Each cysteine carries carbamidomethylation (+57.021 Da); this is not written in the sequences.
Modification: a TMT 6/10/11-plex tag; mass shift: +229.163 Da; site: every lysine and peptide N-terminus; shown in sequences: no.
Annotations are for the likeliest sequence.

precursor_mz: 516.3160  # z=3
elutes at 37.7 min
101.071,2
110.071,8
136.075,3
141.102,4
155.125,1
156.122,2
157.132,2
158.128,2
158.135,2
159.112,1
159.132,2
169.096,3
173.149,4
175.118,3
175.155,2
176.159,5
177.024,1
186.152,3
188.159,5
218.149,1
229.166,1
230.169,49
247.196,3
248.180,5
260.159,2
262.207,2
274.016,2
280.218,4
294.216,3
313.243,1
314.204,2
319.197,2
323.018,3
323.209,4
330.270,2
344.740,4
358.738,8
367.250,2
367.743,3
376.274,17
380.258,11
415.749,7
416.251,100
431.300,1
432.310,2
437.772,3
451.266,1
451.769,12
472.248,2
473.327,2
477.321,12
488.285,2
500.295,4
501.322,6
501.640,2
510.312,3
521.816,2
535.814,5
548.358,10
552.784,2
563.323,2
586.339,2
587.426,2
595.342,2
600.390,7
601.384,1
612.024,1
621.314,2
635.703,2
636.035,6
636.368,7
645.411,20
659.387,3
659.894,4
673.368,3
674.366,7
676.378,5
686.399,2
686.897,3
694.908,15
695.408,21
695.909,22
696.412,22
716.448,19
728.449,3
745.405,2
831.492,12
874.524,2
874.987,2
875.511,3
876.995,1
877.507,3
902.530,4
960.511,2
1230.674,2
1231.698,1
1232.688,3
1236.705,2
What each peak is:
376.274 y1 +K
477.321 y2 +T
548.358 y3 +A
645.411 y4 +P
323.209 y4^2
716.448 y5 +A
960.511 y7 +ED
587.426 b1 +K
294.216 b1^2
358.738 b2^2 +E
831.492 b3 +D
416.251 b3^2
902.530 b4 +A
451.769 b4^2
500.295 b5^2 +P
535.814 b6^2 +A
586.339 b7^2 +T
314.204 y4-H2O^2
472.248 y7-NH3^2
510.312 p-H2O^3
141.102 int AP-CO
169.096 int AP
230.169 tag ion
Putative peptide: KEDAPATK, very high
Elemental formula: C60[13C]12H122N13[15N]3O20 | Calculated mass: 1545.9335 Da | Bonds covered: 7 of 7 | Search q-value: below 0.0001 | From protein: Nuclear pore complex protein Nup153 (Nup153, E9Q3G8) | Taxon: Mus musculus | Precursor neutral mass: 1545.926 Da | Order not shown by the fragments: none

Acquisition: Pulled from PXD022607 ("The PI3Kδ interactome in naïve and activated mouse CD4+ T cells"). Organism of origin: Mus musculus. Recorded for this sample: material: CD4+ T cell blasts; extract: streptavidin affinity purification; mixed: p110δ-AviTag vs control pull-down, unstimulated vs TCR-stimulated. Peptides were generated by digestion with trypsin. Acquisition details: instrument Q Exactive Plus, fragmentation HCD.